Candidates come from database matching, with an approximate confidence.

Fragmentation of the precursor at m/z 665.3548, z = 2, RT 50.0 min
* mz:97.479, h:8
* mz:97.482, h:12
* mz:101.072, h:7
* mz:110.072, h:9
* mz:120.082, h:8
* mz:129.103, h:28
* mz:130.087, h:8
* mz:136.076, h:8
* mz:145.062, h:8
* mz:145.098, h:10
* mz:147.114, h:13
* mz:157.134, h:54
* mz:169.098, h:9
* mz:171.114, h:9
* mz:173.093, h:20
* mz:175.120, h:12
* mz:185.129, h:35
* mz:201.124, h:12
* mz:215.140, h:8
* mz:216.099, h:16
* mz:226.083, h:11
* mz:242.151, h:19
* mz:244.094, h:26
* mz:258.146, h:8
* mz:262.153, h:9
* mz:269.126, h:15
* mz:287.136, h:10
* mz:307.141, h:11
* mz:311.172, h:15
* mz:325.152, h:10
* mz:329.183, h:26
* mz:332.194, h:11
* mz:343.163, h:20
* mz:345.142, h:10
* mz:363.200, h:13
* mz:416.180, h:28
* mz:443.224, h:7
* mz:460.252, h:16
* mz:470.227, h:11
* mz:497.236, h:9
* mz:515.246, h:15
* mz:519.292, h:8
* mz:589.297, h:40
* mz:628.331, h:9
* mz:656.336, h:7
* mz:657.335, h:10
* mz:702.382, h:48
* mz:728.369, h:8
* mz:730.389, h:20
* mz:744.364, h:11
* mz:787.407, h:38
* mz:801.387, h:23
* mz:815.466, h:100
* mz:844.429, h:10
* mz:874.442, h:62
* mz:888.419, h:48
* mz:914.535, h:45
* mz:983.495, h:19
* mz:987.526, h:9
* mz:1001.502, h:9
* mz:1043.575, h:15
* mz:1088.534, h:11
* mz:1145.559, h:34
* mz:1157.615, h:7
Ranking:
1. ATNEVLLEQNAK | 0.99
Modifications: none
Elemental formula: C56H96N16O21
Calculated monoisotopic mass: 1328.6936 Da
Precursor error: +1.1 ppm
Explained intensity: 43%
Bond coverage: 9 of 11
Order taken from the database: A1-T2, N10-A11
Peak assignments:
101.072  immonium Q
129.103  y(1)-18
130.087  y(1)-17
145.098  a(2)
147.114  y(1)
173.093  b(2)
201.124  y(2)-17
269.126  b(3)-18
287.136  b(3)
325.152  internal NEV-18
332.194  y(3)
343.163  internal NEV
345.142  internal TNE
416.180  b(4)
443.224  y(4)-17
460.252  y(4)
497.236  b(5)-18
515.246  b(5)
589.297  y(5)
628.331  b(6)
702.382  y(6)
815.466  y(7)
914.535  y(8)
1043.575  y(9)
1157.615  y(10)

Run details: Digestion: trypsin. Acquired on Q Exactive with HCD.